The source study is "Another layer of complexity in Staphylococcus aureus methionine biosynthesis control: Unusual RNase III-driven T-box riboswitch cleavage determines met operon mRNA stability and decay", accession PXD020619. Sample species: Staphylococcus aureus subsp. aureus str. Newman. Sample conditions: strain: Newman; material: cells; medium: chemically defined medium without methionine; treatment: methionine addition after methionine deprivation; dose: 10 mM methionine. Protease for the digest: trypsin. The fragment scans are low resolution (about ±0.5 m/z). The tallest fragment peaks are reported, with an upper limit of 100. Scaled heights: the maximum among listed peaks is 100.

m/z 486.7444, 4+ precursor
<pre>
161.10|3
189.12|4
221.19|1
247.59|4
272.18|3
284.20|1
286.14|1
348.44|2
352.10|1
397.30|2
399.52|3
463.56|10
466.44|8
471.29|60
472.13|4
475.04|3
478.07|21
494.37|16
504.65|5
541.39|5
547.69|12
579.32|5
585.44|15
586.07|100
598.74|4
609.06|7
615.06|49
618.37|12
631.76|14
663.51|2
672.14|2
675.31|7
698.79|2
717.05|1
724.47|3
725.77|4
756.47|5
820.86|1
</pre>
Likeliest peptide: TSDEDAEWEK[+8.0142]K[+8.0142]DPLVR[+10.0083]
How sure: almost certain
Modifications: a heavy SILAC label on K10, a heavy SILAC label on K11 and a heavy SILAC label on R16
Chemical formula: C64[13C]18H128N14[15N]8O31
Mass error: +0.1 ppm
Share of listed intensity explained: 52%
Backbone bonds with an ion: 7 of 15
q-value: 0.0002
Source protein: Pyruvate dehydrogenase E1 component subunit alpha (pdhA, P60089)
Location: 285-300
Species: Staphylococcus aureus
Order not fixed by the main ion series: D5-A6, W8-D12, P13-R16
Identified fragments: 494.37 y(4); 247.59 y(4)²⁺; 598.74 y(9)²⁺; 663.51 y(10)²⁺; 756.47 y(12)²⁺; 504.65 y(12)³⁺; 547.69 y(13)³⁺; 586.07 y(14)³⁺; 615.06 y(15)³⁺; 189.12 b(2); 725.77 b(12)²⁺; 161.10 a(2)